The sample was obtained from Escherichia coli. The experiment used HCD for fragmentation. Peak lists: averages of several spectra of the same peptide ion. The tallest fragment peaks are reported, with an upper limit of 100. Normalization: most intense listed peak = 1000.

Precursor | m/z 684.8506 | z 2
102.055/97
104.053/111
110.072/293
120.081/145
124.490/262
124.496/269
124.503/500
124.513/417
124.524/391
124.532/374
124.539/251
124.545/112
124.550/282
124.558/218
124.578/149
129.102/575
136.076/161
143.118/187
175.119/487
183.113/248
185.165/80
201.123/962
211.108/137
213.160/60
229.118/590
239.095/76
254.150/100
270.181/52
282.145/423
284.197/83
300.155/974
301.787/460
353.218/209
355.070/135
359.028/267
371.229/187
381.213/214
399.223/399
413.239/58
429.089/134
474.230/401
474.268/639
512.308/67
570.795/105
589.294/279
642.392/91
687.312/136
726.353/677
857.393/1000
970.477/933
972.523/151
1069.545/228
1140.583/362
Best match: EVAVIMHDGLER, 99%
Formula: C58H97N17O19S
Calculated monoisotopic mass: 1367.6867 Da
Cleavages seen: 8 of 11
Species: Escherichia coli
Order taken from the database: E1-V2, G9-E11
Annotated peaks: 102.055 (a1), 104.053 (Imm-M), 110.072 (Imm-H), 175.119 (y1), 185.165 (int. VI-CO), 201.123 (a2), 211.108 (b2-H2O), 213.160 (int. VI), 229.118 (b2), 270.181 (int. VAV), 282.145 (b3-H2O), 284.197 (int. AVI), 300.155 (b3), 371.229 (a4), 381.213 (b4-H2O), 399.223 (b4), 474.268 (y4), 512.308 (b5), 570.795 (y10++), 589.294 (y5), 726.353 (y6), 857.393 (y7), 970.477 (y8), 1069.545 (y9), 1140.583 (y10)